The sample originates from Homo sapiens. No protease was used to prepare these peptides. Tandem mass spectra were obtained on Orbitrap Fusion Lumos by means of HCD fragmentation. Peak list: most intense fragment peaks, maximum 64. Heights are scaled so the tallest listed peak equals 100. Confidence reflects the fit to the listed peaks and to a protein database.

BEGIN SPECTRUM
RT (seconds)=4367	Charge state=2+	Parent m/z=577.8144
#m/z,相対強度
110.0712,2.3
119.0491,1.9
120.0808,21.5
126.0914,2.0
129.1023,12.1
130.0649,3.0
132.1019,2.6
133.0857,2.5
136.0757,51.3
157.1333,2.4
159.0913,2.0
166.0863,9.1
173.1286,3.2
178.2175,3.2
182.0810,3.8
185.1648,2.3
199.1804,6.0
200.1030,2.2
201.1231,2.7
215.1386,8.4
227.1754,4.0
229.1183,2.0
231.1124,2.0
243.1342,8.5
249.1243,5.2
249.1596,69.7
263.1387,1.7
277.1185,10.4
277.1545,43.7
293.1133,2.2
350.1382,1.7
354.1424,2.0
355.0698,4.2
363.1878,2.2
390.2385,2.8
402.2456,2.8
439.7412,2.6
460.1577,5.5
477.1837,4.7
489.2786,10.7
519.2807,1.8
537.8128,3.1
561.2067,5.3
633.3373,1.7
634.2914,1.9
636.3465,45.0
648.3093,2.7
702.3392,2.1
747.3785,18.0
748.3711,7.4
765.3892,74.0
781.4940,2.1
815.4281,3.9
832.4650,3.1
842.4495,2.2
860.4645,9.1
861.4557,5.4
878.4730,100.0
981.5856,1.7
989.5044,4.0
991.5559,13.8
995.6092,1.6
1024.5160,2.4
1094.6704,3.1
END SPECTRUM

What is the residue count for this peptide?
It contains 9 residues.

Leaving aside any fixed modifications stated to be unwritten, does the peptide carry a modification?
No modifications to list.

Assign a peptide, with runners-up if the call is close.
#1 YLIEFSRNL	confident

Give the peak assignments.
y7 = 878.4730, y6 = 765.3892, a2 = 249.1596, Imm-Y = 136.0757, y5 = 636.3465, b2 = 277.1545, Imm-F = 120.0808, y6-H2O = 747.3785, y8 = 991.5559, y4 = 489.2786, int. EF = 277.1185, y7-H2O = 860.4645, int. IE = 243.1342, int. IE-CO = 215.1386, int. LI-CO = 199.1804, int. EF-CO = 249.1243, int. LI = 227.1754, b3 = 390.2385, y3 = 402.2456, y7++ = 439.7412, y1 = 132.1019, y2-NH3 = 229.1183, b4 = 519.2807